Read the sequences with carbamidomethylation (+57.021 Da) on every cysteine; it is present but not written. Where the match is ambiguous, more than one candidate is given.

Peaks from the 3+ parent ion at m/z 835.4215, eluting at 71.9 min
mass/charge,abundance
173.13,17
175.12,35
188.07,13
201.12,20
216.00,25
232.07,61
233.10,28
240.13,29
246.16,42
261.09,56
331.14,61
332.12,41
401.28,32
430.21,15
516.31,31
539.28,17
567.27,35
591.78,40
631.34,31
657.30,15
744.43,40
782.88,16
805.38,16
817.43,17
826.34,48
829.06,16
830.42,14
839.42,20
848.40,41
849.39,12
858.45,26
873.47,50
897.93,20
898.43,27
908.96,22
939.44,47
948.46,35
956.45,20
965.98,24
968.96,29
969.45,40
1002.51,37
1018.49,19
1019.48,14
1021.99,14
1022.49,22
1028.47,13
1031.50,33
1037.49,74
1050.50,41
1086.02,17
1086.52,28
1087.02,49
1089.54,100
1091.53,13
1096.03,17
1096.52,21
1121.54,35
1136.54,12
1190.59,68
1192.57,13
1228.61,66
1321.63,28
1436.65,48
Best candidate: ISIEMNGTLEDQLSHLKQYER
Estimated probability: 90%
Mods: none | Chemical formula: C107H174N30O37S | Calculated monoisotopic mass: 2503.2377 Da | Mass error: +2.0 ppm | Share of listed intensity explained: 12% | Taxon: Mus musculus | Observed mass: 2503.243 Da | Order not shown by the fragments: I1-S2, G7-E20
Matched peaks: y18-H2O++ at 1087.02 | y1 at 175.12 | y17++ at 1031.50 | y16++ at 965.98 | y15++ at 908.96 | y17-H2O++ at 1022.49 | b2 at 201.12 | y18++ at 1096.03 | a2 at 173.13

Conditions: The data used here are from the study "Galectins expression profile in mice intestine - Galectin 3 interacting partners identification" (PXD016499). Biological source: Mus musculus. Protease for the digest: trypsin. Dissociation method: HCD.